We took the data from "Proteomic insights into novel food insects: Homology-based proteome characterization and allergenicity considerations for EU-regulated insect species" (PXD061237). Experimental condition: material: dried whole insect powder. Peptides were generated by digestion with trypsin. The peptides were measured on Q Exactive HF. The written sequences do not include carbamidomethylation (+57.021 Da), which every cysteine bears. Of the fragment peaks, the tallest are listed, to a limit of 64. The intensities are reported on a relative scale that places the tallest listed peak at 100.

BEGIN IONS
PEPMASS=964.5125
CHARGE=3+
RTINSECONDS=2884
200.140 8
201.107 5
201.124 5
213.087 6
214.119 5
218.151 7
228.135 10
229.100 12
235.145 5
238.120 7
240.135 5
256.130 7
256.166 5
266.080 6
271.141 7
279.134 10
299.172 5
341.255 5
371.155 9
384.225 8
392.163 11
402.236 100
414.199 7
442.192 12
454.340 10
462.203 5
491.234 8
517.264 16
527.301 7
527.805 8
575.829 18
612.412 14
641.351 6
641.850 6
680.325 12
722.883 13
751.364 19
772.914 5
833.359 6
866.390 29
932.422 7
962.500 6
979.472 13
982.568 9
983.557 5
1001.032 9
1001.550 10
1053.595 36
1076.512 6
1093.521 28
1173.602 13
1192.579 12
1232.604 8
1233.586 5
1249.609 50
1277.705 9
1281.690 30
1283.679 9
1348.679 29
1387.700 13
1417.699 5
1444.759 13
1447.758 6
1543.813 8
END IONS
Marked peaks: y2 at 218.151, y4 at 402.236, y5 at 517.264, y6 at 680.325, y7 at 751.364, y8 at 866.390, y9 at 979.472, y10 at 1093.521, y11 at 1192.579, y12 at 1249.609, y13 at 1348.679, y14 at 1447.758, b3 at 341.255, b4 at 454.340, b6 at 612.412, b10 at 982.568, b11 at 1053.595, b11 2+ at 527.301, b12 2+ at 575.829, b13 at 1281.690, b13 2+ at 641.351, b14 at 1444.759, b14 2+ at 722.883, b15 at 1543.813, y2-H2O at 200.140, y2-NH3 at 201.124, y4-H2O at 384.225, internal PM-CO at 201.107, internal DP at 213.087, internal VN at 214.119, internal NL at 228.135, internal PM at 229.100, internal SAP-H2O at 238.120, internal SAP at 256.130, internal VVG at 256.166, internal GVN at 271.141, internal PSAD at 371.155, internal PMY at 392.163, internal NLDA at 414.199, internal PSADA at 442.192, internal PMYV at 491.234, b11 2+ isotope at 527.805, b13 2+ isotope at 641.850
Rank 1: KVIISAPSADAPMYVVGVNLDAYDPSAK, very high
Modified residues: none | Precursor mass error: +12.8 ppm | Intensity explained: 81% | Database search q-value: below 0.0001 | Protein: Glyceraldehyde-3-phosphate dehydrogenase (H8YU84) | Location: 115-142 | Neutral mass: 2890.516 Da